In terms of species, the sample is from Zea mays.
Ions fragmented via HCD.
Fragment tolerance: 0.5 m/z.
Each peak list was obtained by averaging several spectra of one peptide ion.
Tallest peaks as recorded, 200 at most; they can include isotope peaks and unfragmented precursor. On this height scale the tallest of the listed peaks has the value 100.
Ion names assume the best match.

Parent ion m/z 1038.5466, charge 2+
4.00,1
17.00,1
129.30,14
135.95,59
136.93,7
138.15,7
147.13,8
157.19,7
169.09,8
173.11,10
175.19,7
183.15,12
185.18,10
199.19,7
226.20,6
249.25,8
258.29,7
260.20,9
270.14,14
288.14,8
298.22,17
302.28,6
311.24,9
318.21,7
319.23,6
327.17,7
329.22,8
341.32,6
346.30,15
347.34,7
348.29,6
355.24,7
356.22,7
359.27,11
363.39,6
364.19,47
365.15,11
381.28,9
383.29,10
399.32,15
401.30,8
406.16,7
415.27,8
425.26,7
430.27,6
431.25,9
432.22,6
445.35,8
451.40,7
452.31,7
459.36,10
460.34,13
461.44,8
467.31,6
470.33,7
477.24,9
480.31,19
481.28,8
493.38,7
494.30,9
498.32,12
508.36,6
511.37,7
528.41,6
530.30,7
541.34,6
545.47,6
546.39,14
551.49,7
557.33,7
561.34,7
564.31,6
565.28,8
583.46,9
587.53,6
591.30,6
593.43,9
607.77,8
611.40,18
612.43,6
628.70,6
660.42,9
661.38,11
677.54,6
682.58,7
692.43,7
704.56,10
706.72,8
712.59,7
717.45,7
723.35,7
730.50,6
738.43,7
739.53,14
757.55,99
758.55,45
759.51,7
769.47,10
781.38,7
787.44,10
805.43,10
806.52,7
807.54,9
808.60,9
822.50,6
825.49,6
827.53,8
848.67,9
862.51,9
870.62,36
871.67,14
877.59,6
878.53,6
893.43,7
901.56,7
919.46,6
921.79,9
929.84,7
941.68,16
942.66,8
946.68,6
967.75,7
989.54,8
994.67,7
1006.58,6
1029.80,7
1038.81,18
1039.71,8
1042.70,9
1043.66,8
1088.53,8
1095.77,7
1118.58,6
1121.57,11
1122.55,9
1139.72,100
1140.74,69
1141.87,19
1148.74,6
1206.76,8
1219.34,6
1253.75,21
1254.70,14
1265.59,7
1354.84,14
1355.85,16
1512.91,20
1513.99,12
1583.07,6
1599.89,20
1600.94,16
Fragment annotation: 147.13 (y1 +K); 260.20 (y2 +L); 359.27 (y3 +V); 460.34 (y4 +T); 660.42 (y6 +AE); 757.55 (y7 +P); 870.62 (y8 +L); 941.68 (y9 +A); 1042.70 (y10 +T); 1139.72 (y11 +P); 1253.75 (y12 +N); 1354.84 (y13 +T); 1512.91 (y15 +GT); 1599.89 (y16 +S); 364.19 (b3 +EAY); 477.24 (b4 +I); 564.31 (b5 +S); 1206.76 (b12); 341.32 (y3-H2O); 739.53 (y7-H2O); 183.15 (b2-H2O); 346.30 (b3-H2O); 459.36 (b4-H2O); 546.39 (b5-H2O); 805.43 (b8-H2O); 919.46 (b9-H2O); 1118.58 (b11-NH3); 173.11 (a2); 593.43 (a6); 1006.58 (a10); 135.95 (Y immonium); 365.15 (b3+i); 758.55 (y7+i); 806.52 (b8-H2O+i); 871.67 (y8+i); 942.66 (y9+i); 1140.74 (y11+i); 1254.70 (y12+i); 1513.99 (y15+i); 1600.94 (y16+i)
Proposed sequence: EAYISGTTNPTALPAETVLK (firm)
Mods: none | Intensity explained: 48%